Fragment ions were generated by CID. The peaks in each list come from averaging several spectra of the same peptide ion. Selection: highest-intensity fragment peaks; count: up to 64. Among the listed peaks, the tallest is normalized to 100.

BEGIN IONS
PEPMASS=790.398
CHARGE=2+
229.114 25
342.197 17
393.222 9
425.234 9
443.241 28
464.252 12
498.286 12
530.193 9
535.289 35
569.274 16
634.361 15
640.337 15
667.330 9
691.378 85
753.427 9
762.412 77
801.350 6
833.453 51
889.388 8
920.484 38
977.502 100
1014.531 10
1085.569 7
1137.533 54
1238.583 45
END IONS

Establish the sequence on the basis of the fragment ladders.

The precursor m/z of 790.398 at charge 2+ translates to a neutral mass of 1578.781 Da.

y series (read from the C-terminus; start 19.018, water plus a proton):
y? 393.222: +374.204 = a stretch that the mass alone does not identify
y? 464.252: +71.030 = A
y? 535.289: +71.037 = A
y? 634.361: +99.072 = V
y? 691.378: +57.017 = G
y? 762.412: +71.034 = A
y? 833.453: +71.041 = A
y? 920.484: +87.031 = S
y? 977.502: +57.018 = G
y? 1137.533: +160.031 = possibly C + G
y? 1238.583: +101.050 = T
MH+ - last y ion: 341.21 = a stretch that the mass alone does not identify

b fragments, read from the N-terminus, starting with one proton (1.007):
b2 229.114: +228.107 = possibly D + L/I, or E + V, or M + P
b3 342.197: +113.083 = L/I
b4 443.241: +101.044 = T
b? 889.388: +446.147 = a stretch that the mass alone does not identify

Combined: [228.107 Da]LT[160.031 Da]GSAAGVAA[374.204 Da]. These steps give only the mass of each gap. L stands for leucine or isoleucine, which have the same mass.

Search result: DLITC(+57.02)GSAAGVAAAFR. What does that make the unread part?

228.107: DL, 228.111 by calculation
160.031: C(+57.02), 160.031 by calculation
374.204: AFR, 374.207 by calculation
Peptide mass: 1578.782 Da (calculated).

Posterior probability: 99%
Assignments: 229.114 b2, 342.197 b3, 393.222 y3, 425.234 b4-H2O, 443.241 b4, 464.252 y4, 535.289 y5, 569.274 y12++, 634.361 y6, 667.330 y14-H2O++, 691.378 y7, 762.412 y8, 833.453 y9, 889.388 b9, 920.484 y10, 977.502 y11, 1137.533 y12, 1238.583 y13